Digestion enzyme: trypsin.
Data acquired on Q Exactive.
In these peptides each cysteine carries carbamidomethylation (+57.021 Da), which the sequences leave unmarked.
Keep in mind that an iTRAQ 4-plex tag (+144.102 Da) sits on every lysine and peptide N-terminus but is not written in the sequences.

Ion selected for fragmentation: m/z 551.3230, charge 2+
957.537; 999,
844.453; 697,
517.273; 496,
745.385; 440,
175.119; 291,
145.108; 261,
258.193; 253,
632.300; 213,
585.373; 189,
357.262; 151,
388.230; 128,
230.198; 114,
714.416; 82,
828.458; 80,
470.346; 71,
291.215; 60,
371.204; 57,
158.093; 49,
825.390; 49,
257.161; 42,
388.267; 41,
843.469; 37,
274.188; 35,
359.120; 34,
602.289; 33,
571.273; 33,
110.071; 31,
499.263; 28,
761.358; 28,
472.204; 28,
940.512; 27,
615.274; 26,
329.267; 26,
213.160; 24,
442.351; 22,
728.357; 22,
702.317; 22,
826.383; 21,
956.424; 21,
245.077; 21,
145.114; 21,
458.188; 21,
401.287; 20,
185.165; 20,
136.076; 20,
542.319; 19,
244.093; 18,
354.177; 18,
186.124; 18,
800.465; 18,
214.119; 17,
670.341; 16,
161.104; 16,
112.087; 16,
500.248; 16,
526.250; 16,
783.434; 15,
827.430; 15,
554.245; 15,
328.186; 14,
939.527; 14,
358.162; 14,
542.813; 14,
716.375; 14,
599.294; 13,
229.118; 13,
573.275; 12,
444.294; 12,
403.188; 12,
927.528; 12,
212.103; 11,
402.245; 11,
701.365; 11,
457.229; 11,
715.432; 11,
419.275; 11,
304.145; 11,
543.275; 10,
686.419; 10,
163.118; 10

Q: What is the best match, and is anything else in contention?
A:
1. LVLDENVR: near certain

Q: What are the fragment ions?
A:
112.09  imm(R-NH3)
145.11  cleaved tag
158.09  y1-NH3
175.12  y1
185.17  internal VL-CO
186.12  internal NV-CO
213.16  internal VL
214.12  internal NV
229.12  internal LD
230.20  a1
244.09  internal EN
245.08  internal DE
257.16  y2-NH3
258.19  b1
274.19  y2
328.19  internal VLD
329.27  a2
357.26  b2
358.16  internal LDE
359.12  internal DEN
371.20  y3-NH3
388.23  y3
442.35  a3
457.23  internal VLDE
458.19  internal DENV
470.35  b3
472.20  internal LDEN
499.26  y4-H2O
500.25  y4-NH3
517.27  y4
542.32  parent-H2O^2
542.81  parent-NH3^2
585.37  b4
615.27  y5-NH3
632.30  y5
686.42  a5
714.42  b5
728.36  y6-NH3
745.39  y6
800.47  a6
827.43  y7-NH3
828.46  b6
844.45  y7
927.53  b7